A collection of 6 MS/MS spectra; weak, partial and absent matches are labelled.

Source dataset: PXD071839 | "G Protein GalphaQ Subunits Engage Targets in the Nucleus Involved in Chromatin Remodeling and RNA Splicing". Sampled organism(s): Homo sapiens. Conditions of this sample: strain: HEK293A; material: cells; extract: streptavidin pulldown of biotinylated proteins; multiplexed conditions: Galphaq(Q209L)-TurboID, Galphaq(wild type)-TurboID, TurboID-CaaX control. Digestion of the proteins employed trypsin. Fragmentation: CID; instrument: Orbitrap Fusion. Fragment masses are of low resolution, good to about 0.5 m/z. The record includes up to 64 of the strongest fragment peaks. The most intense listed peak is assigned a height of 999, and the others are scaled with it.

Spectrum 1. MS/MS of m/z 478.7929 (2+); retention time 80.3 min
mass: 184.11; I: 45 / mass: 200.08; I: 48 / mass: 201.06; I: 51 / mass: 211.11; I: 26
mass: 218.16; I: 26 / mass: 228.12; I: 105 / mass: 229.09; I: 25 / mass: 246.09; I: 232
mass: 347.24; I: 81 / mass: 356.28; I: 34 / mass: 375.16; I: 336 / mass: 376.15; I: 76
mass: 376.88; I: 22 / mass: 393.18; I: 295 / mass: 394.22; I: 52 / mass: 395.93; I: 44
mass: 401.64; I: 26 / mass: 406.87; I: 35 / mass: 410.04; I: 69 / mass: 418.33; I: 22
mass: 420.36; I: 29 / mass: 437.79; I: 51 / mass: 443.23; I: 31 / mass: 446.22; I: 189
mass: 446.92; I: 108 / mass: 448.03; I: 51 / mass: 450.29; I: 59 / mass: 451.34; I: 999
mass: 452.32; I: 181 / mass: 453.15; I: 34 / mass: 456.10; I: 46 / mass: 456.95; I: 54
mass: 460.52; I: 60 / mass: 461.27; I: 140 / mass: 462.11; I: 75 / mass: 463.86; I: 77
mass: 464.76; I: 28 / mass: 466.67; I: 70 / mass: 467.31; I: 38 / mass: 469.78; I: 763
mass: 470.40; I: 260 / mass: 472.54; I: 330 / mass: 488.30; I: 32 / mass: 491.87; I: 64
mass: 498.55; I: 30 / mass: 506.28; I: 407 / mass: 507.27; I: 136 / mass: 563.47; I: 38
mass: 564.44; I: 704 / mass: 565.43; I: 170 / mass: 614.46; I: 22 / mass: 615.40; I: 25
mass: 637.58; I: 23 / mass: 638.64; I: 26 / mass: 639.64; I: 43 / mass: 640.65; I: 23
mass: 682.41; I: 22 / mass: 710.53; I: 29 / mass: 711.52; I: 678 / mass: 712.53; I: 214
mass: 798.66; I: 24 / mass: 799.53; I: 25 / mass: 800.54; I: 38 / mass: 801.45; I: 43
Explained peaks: -
Top candidate: no peptide assigned

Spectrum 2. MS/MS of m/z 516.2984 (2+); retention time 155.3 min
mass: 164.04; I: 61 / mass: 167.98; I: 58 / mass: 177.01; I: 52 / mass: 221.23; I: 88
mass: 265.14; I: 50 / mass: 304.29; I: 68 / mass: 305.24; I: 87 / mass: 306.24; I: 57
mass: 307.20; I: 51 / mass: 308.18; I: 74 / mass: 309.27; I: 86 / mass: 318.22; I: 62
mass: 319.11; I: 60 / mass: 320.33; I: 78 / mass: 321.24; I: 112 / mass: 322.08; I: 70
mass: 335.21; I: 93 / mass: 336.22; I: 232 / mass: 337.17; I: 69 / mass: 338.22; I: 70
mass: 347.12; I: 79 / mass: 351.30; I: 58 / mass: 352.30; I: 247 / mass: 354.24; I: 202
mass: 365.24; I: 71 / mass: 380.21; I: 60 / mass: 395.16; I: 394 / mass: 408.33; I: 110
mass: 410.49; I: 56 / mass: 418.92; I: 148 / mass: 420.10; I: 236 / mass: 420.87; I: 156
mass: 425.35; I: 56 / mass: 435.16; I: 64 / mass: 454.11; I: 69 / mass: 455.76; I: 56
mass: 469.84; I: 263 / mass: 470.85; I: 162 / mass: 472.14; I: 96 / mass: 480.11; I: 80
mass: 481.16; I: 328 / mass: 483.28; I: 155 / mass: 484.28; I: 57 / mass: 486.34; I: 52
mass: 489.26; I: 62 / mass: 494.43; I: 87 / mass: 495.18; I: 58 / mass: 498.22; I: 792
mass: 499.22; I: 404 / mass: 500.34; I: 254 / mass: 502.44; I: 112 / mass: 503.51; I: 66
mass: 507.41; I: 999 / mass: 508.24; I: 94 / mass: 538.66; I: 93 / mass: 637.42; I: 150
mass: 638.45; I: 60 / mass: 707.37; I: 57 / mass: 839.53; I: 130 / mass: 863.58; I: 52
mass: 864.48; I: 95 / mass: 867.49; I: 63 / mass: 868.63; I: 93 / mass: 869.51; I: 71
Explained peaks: -
Top candidate: none found

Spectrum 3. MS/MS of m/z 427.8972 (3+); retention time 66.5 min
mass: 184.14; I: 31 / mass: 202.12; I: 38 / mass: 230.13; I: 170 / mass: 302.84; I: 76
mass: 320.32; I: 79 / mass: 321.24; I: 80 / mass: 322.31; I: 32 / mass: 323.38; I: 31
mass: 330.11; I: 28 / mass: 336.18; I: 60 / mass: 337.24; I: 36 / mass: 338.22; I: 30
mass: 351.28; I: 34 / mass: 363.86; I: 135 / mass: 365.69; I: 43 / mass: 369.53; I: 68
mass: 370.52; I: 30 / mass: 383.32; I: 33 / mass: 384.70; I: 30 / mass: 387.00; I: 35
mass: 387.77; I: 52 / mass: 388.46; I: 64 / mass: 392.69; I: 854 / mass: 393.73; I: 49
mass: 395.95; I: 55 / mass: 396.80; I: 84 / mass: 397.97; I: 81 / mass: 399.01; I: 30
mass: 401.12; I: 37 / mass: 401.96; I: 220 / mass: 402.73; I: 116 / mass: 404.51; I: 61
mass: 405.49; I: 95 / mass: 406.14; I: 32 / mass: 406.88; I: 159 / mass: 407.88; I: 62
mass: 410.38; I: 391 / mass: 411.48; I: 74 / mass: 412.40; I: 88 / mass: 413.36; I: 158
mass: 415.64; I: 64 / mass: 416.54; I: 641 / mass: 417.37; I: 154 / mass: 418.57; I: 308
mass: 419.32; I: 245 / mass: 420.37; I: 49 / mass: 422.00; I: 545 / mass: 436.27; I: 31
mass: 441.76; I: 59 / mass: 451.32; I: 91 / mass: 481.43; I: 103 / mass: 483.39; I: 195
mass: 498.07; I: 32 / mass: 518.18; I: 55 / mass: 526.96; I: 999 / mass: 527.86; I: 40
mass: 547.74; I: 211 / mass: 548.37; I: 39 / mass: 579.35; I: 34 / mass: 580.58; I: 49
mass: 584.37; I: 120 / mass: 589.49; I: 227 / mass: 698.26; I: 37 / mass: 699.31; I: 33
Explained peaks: -
Top candidate: unassigned

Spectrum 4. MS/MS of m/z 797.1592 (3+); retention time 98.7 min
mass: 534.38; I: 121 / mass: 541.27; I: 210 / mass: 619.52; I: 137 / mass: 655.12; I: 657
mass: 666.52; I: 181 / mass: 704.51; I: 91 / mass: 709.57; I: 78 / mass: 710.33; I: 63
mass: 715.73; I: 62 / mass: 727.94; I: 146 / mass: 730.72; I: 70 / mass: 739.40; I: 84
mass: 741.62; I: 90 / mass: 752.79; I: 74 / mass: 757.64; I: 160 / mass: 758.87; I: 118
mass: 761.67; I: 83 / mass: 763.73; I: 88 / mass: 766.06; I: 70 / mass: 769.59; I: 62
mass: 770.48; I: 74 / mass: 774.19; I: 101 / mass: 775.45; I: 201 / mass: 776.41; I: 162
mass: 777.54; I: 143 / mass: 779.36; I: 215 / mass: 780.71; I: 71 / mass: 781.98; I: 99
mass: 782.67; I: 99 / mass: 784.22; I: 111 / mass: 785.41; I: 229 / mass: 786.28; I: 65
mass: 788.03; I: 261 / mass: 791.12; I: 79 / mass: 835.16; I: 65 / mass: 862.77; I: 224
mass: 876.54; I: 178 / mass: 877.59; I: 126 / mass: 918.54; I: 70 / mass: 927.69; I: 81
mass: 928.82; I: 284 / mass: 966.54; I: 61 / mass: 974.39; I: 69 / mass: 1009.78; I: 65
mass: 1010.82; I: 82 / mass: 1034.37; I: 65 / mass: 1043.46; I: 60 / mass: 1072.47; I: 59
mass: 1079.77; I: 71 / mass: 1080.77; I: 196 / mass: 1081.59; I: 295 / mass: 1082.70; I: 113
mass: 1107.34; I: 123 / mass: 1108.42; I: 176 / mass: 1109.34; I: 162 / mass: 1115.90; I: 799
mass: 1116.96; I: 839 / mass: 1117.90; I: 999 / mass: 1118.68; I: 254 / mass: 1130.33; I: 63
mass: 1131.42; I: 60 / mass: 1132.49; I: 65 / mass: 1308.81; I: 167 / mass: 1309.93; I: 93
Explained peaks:
* 666.52 = y6+
* 779.36 = y7+
* 876.54 = y8+
* 1308.81 = y9+
* 655.12 = y9++
* 928.82 = y11++
* 534.38 = b2+
* 966.54 = b3+
* 1081.59 = b4+
* 541.27 = b4++
* 757.64 = b5++
* 862.77 = b7++
* 1108.42 = b12++
* 739.40 = b12+++
* 877.59 = y8+ isotope
* 1082.70 = b4+ isotope
* 1309.93 = y9+ isotope
Top candidate: (tmtpro)-NDK(tmtpro)DK(tmtpro)PLPPLLAR
P(correct): 90%
Not ruled out: n/a
Intensity explained: 32% | Order not shown by the fragments: N1-D2, P8-A12

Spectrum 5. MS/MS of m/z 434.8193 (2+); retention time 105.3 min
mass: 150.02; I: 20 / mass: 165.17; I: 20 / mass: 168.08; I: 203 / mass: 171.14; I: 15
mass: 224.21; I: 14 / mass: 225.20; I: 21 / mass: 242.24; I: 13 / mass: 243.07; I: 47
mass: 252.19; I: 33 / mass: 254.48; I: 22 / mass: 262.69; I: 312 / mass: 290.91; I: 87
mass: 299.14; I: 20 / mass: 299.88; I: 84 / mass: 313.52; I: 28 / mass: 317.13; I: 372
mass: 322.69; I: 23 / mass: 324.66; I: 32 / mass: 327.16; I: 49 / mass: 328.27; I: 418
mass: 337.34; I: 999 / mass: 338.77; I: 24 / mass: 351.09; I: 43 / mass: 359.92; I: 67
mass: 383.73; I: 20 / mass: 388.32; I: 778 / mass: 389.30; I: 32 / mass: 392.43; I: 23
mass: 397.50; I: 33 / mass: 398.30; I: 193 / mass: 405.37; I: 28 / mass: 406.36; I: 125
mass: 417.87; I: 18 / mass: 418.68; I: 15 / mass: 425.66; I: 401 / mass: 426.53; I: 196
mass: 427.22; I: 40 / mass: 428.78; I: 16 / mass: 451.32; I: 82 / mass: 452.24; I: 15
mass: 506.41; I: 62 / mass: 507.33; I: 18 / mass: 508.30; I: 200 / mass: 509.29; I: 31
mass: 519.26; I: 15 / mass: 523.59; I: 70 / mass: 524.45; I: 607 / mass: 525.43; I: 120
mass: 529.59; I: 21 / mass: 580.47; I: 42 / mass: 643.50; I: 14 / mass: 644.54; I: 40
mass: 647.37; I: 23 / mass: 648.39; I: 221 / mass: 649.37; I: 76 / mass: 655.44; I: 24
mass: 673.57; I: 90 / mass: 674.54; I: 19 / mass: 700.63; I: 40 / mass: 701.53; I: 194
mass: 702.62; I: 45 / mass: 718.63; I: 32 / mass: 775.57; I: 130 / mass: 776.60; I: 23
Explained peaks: -
Top candidate: unassigned

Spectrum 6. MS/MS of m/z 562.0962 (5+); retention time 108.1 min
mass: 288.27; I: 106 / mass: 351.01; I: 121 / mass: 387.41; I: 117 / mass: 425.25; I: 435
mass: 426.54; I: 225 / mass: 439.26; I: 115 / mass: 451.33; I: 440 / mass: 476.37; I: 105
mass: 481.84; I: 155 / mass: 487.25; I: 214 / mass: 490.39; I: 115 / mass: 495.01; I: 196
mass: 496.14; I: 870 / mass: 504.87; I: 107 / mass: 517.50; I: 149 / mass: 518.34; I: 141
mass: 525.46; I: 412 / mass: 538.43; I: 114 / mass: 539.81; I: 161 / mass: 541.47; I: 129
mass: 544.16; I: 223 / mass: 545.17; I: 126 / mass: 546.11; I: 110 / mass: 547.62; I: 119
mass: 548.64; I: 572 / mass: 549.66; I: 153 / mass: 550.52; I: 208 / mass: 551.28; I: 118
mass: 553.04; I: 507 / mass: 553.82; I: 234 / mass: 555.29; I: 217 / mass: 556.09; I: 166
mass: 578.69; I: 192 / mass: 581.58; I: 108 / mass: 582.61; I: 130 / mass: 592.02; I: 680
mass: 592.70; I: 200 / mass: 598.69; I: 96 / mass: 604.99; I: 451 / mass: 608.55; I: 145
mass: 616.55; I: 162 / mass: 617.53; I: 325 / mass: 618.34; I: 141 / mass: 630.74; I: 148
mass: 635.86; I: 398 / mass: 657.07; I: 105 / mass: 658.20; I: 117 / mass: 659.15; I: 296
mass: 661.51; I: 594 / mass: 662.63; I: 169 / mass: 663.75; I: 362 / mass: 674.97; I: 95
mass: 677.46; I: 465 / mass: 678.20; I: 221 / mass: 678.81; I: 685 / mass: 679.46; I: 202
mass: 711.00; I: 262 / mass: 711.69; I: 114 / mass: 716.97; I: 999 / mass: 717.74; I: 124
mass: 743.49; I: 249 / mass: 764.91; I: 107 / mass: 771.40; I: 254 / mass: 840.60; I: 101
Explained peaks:
* 288.27 = y2+
* 425.25 = y3+
* 496.14 = y4+
* 659.15 = y5+
* 581.58 = y9++
* 617.53 = y10++
* 674.97 = y11++
* 743.49 = y12++
* 604.99 = b5++
* 661.51 = b6++
* 592.02 = b10+++
* 635.86 = b11+++
* 678.81 = b12+++
* 716.97 = b13+++
Top candidate: (tmtpro)-K(tmtpro)DNELLHDAEMENYAHLR
P(correct): 90%
Not ruled out: n/a
Intensity explained: 40% | Order not shown by the fragments: K1-L5, L17-R18